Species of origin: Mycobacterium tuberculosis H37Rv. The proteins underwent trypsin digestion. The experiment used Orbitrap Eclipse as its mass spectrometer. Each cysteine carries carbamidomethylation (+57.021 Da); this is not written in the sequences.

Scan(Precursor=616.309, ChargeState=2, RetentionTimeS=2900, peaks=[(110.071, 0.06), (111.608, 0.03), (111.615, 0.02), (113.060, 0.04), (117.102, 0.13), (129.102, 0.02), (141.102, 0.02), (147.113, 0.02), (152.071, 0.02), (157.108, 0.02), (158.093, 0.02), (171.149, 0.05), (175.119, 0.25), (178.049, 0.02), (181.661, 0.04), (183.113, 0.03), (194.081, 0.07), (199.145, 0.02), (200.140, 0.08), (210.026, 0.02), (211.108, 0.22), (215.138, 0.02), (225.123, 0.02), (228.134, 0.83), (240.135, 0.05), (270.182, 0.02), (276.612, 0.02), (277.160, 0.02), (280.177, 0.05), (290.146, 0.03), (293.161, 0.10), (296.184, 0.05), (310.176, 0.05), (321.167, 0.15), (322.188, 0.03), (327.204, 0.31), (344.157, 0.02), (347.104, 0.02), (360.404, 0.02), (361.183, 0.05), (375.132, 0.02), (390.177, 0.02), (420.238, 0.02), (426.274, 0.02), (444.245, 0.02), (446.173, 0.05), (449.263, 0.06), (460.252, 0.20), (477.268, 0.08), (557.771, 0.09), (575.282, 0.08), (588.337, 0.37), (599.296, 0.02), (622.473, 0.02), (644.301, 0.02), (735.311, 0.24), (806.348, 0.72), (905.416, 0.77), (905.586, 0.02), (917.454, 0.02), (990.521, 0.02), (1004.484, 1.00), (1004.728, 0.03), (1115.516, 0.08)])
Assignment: VQVVACDVADR
P(correct): 99%
Calculated mass: 1230.6027 Da | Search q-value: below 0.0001 | Protein: Putative inactive phenolphthiocerol synthesis polyketide synthase type I Pks1 (pks1, P96285) | Protein positions: 1283-1293 | Organism: Mycobacterium tuberculosis | Measured neutral mass: 1230.603 Da
Assignments: y1-H2O at 157.108 | y1-NH3 at 158.093 | internal VV-CO at 171.149 | y1 at 175.119 | internal VV at 199.145 | a2 at 200.140 | b2-NH3 at 211.108 | b2 at 228.134 | internal VVA at 270.182 | y2 at 290.146 | b3-NH3 at 310.176 | b3 at 327.204 | y3-NH3 at 344.157 | internal ACD at 347.104 | y3 at 361.183 | internal CDV at 375.132 | b4 at 426.274 | internal VACD at 446.173 | y4 at 460.252 | y10-H2O²⁺ at 557.771 | y5 at 575.282 | y6 at 735.311 | y7 at 806.348 | y8 at 905.416 | y9 at 1004.484 | y10-NH3 at 1115.516